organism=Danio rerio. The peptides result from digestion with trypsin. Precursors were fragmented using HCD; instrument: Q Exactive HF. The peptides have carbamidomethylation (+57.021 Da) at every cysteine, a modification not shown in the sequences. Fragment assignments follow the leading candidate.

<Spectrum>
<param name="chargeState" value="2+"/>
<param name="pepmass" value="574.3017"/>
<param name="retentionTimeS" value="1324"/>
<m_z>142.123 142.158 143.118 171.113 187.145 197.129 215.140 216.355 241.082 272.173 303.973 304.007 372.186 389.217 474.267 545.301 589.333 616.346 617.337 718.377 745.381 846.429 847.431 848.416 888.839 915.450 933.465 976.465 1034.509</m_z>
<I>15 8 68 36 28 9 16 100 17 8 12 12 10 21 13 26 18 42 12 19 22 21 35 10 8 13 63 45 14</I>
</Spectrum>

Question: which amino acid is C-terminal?
Residue: arginine (R).

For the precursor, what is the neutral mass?
A neutral mass of 1146.589 Da follows from (m/z − 1.00728) × 2.

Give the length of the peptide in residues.
11 amino acid residues.

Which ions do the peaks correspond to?
933.465,y9
616.346,y6
187.145,a2
545.301,y5
745.381,y7
846.429,y8
215.140,b2
1034.509,y10
474.267,y4
915.450,y9-H2O
197.129,b2-H2O
272.173,y2

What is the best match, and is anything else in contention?
LTSTEAATTPR (99%)

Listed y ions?
y2, y4, y5, y6, y7, y8, y9 and y10.